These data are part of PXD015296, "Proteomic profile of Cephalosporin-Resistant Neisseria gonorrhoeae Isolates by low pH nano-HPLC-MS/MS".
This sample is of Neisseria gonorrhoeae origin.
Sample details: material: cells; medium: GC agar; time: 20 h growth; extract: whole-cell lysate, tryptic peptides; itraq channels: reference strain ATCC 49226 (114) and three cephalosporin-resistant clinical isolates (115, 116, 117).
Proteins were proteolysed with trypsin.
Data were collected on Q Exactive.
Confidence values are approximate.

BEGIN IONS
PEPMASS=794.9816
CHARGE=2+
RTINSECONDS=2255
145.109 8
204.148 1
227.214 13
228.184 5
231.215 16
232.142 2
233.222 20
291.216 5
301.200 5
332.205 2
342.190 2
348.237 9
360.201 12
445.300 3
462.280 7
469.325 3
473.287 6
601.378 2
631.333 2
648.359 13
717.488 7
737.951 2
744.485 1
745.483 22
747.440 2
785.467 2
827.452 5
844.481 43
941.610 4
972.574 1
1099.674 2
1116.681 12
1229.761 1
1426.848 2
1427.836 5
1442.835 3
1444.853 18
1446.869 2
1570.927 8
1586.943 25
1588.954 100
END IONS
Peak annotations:
145.109,whole tag
204.148,a1
232.142,b1
291.216,y1
332.205,a2
342.190,b2-H2O
348.237,y2
360.201,b2
462.280,y3
469.325,int(K[iTRAQ4plex]PV)
473.287,b3
631.333,y4-NH3
648.359,y4
717.488,a4
745.483,b4
827.452,y6-NH3
844.481,y6
941.610,b6
1116.681,y7
1229.761,y8
1588.954,p
Match: [iTRAQ4plex]-SQIK[iTRAQ4plex]PVWNGK[iTRAQ4plex]
Confidence: almost certain
PTMs: an iTRAQ 4-plex tag on the N-terminus, an iTRAQ 4-plex tag on K4 and an iTRAQ 4-plex tag on K10 | Chemical formula: C65[13C]9H121N18[15N]3O17 | Error: +1.5 ppm | Explained intensity: 66% | Measured neutral mass: 1587.949 Da | Order not shown by the fragments: P5-V6